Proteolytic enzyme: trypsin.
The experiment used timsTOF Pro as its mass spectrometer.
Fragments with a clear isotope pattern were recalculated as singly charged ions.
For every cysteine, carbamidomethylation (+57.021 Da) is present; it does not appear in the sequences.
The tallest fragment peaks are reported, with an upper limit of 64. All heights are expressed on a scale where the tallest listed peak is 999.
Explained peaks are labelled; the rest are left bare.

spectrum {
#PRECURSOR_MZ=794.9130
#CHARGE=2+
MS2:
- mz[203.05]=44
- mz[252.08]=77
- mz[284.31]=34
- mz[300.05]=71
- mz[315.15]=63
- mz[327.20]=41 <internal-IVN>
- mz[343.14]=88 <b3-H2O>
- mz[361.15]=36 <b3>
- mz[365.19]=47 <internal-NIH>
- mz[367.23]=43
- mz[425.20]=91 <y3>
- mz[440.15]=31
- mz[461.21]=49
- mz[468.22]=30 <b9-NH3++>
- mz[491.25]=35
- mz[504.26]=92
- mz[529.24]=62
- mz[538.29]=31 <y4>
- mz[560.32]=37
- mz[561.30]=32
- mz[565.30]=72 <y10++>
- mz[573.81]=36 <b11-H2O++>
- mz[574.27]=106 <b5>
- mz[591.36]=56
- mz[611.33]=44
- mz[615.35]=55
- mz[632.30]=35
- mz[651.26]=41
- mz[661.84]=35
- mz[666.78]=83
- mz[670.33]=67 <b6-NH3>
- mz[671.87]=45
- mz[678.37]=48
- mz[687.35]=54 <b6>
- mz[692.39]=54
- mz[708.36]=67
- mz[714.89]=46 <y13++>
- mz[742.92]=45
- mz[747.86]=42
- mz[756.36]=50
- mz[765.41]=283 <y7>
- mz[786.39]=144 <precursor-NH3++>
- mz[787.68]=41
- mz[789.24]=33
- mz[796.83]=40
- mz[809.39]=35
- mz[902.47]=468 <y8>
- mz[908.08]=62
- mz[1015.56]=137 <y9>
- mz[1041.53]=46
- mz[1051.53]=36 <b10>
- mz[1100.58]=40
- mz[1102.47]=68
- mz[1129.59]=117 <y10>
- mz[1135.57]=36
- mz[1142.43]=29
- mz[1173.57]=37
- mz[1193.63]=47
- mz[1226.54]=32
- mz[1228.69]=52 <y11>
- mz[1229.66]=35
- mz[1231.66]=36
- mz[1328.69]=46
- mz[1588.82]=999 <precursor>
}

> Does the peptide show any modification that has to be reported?
No, nothing to report.

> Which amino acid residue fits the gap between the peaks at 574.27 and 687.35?
That is a gap of 113.08, so it matches leucine or isoleucine (L/I) (residue mass 113.08).

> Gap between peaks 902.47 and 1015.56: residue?
The residue matching the gap of 113.09 is leucine or isoleucine (L/I), residue mass 113.08.

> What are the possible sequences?
CSIVNIHGAVLYDK
Est. probability: 99%

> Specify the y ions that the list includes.
y3, y4, y7, y8, y9, y10, y11 and y13.

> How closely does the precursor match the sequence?
Theory gives m/z 794.9112; the error is then +2.2 ppm.